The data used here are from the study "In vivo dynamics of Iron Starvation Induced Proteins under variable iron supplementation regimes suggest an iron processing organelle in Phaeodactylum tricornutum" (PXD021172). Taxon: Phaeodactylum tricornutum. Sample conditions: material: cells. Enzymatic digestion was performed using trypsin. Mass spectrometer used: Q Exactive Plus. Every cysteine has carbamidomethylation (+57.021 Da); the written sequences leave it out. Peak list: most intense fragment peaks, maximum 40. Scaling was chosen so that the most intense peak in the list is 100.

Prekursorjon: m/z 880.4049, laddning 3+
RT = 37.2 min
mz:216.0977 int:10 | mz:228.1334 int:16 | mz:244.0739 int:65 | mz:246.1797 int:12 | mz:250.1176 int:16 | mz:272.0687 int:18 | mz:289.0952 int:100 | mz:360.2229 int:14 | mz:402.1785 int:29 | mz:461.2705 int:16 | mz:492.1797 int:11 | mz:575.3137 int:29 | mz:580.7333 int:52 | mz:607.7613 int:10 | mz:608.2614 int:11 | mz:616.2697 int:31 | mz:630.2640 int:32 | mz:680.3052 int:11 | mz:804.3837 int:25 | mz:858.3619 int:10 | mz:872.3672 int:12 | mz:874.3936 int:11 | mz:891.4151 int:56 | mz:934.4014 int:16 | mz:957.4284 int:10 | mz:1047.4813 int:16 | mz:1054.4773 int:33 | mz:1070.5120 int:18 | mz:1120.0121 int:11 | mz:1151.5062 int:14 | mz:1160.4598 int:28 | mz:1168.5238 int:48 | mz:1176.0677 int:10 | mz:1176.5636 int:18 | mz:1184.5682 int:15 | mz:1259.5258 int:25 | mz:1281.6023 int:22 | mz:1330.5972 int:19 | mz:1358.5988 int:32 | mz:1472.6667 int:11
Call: [Carbamyl]-MNLEENDRDVVINYSNDNTNVK
Assignment confidence: likely
Annotated peaks:
mz:216.0977 int:10 (int. NT) | mz:228.1334 int:16 (int. NL) | mz:244.0739 int:65 (n/a) | mz:246.1797 int:12 (y2) | mz:250.1176 int:16 (n/a) | mz:272.0687 int:18 (b2-NH3) | mz:289.0952 int:100 (b2) | mz:360.2229 int:14 (y3) | mz:402.1785 int:29 (b3) | mz:461.2705 int:16 (y4) | mz:492.1797 int:11 (n/a) | mz:575.3137 int:29 (y5) | mz:580.7333 int:52 (b9^2) | mz:607.7613 int:10 (n/a) | mz:608.2614 int:11 (n/a) | mz:616.2697 int:31 (n/a) | mz:630.2640 int:32 (b10^2) | mz:680.3052 int:11 (n/a) | mz:804.3837 int:25 (y7) | mz:858.3619 int:10 (n/a) | mz:872.3672 int:12 (n/a) | mz:874.3936 int:11 (precursor-H2O^3) | mz:891.4151 int:56 (y8) | mz:934.4014 int:16 (n/a) | mz:957.4284 int:10 (n/a) | mz:1047.4813 int:16 (n/a) | mz:1054.4773 int:33 (y9) | mz:1070.5120 int:18 (n/a) | mz:1120.0121 int:11 (n/a) | mz:1151.5062 int:14 (n/a) | mz:1160.4598 int:28 (b9) | mz:1168.5238 int:48 (y10) | mz:1176.0677 int:10 (y20^2) | mz:1176.5636 int:18 (y20^2 iso1) | mz:1184.5682 int:15 (n/a) | mz:1259.5258 int:25 (b10) | mz:1281.6023 int:22 (y11) | mz:1330.5972 int:19 (a11) | mz:1358.5988 int:32 (b11) | mz:1472.6667 int:11 (n/a)